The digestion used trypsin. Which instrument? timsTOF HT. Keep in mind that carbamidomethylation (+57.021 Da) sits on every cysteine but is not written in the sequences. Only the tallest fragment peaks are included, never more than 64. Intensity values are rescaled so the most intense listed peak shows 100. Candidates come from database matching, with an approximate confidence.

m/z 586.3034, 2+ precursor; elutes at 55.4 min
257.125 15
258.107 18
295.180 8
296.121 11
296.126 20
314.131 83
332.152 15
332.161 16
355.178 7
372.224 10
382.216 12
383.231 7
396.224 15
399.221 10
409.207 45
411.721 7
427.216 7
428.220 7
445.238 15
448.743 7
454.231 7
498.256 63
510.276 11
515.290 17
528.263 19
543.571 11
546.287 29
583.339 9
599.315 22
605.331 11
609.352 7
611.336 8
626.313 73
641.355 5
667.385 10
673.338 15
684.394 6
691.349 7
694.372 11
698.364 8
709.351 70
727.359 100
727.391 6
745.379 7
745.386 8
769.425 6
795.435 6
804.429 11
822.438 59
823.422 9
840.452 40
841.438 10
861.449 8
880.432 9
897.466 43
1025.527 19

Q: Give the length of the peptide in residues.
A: 11 residues long.

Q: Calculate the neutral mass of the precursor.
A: 1170.592 Da, found by subtracting 1.00728 from the m/z and multiplying the difference by 2.

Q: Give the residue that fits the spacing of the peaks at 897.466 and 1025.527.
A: The residue mass of glutamine (Q) is 128.059, which matches the gap of 128.061.

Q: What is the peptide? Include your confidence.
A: DPTIAQTLGQQ
Probability: 99%

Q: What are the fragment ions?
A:
727.36 b7
314.13 b3
626.31 b6
709.35 b7-H2O
498.26 b5
822.44 b8-H2O
409.21 b4-H2O
897.47 b9
840.45 b8
546.29 y5
296.13 b3-H2O
1025.53 b10
258.11 y2-NH3
332.16 y3
445.24 y4
257.13 y2-H2O
399.22 a4
841.44 y8-NH3
880.43 b9-NH3
823.42 b8-NH3
745.39 y7
428.22 y4-NH3
427.22 b4
383.23 PTIA internal

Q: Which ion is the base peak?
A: Identity of m/z 727.359: b7 - the first 7 residues (DPTIAQT), charge 1+.

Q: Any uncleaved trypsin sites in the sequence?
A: No missed sites.

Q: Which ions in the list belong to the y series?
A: y3, y4, y5 and y7.